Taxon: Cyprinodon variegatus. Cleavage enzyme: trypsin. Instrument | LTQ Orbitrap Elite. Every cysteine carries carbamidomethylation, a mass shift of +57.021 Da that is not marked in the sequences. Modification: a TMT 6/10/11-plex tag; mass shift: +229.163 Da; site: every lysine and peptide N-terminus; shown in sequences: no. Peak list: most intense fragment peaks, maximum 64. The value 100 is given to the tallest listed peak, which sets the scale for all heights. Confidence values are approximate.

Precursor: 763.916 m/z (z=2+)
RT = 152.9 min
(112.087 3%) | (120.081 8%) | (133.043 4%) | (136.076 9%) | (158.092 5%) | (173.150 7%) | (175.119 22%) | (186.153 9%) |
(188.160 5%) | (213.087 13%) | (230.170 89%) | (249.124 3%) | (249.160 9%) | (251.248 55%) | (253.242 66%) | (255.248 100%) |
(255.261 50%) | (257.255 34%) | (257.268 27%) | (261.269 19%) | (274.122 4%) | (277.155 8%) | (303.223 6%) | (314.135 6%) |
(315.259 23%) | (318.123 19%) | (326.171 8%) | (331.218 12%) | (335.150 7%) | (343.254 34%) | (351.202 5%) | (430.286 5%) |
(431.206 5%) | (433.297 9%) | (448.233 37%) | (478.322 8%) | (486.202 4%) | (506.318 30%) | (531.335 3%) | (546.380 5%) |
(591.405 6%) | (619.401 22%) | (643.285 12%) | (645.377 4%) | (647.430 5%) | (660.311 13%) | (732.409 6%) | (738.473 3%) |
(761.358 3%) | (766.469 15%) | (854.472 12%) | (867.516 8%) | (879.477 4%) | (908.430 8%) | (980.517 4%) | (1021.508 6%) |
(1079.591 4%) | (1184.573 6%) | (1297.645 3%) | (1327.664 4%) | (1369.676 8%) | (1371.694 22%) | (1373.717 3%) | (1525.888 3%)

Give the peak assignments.
175.119 (y1 +R) | 335.150 (y2 +C) | 448.233 (y3 +L) | 660.311 (y5 +PD) | 761.358 (y6 +T) | 908.430 (y7 +F) | 1021.508 (y8 +I) | 1184.573 (y9 +Y) | 343.254 (b1 +L) | 506.318 (b2 +Y) | 619.401 (b3 +I) | 766.469 (b4 +F) | 867.516 (b5 +T) | 1079.591 (b7 +PD) | 158.092 (y1-NH3) | 318.123 (y2-NH3) | 431.206 (y3-NH3) | 643.285 (y5-NH3) | 315.259 (a1) | 478.322 (a2) | 591.405 (a3) | 738.473 (a4) | 314.135 (internal-TPD) | 326.171 (internal-PDL) | 486.202 (internal-PDLC) | 112.087 (imm. R-NH3) | 120.081 (imm. F) | 133.043 (imm. C(cam)) | 136.076 (imm. Y) | 230.170 (intact tag)

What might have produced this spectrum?
LYIFTPDLCR, confident, 99%
Likely also present: TVTNSFTIGK (2+, m/z 763.45): 430.286 (b2) | 433.297 (y2) | 531.335 (b3) | 546.380 (y3) | 645.377 (b4) | 647.430 (y4) | 732.409 (b5) | 879.477 (b6) | 980.517 (b7)